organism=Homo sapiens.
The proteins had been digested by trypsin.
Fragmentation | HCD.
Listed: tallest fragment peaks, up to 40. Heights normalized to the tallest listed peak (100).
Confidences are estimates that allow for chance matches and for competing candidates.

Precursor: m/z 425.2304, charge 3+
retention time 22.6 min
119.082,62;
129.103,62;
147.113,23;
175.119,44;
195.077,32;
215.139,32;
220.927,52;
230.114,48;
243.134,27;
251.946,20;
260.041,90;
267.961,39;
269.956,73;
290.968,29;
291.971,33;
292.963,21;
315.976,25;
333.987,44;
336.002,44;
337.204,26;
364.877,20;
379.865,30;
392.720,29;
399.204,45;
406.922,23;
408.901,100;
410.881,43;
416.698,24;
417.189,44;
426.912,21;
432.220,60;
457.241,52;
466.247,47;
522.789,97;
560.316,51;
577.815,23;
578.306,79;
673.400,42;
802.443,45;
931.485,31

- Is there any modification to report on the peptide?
  Nope.

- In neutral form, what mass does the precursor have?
  Subtract 1.00728 from the m/z and multiply the result by 3: 1272.669 Da.

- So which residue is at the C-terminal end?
  Arginine (R).

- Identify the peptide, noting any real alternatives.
  1. TQIEELKQER	0.99

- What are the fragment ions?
  175.119 is y(1) | 230.114 is b(2) | 337.204 is y(5)^2+ | 392.720 is y(6)-H2O^2+ | 432.220 is y(3) | 457.241 is y(7)-H2O^2+ | 466.247 is y(7)^2+ | 522.789 is y(8)^2+ | 560.316 is y(4) | 577.815 is y(9)-H2O^2+ | 578.306 is y(9)-NH3^2+ | 673.400 is y(5) | 802.443 is y(6) | 931.485 is y(7)

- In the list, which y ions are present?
  y1, y3, y4, y5, y6, y7 and y8.

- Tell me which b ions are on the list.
  b2.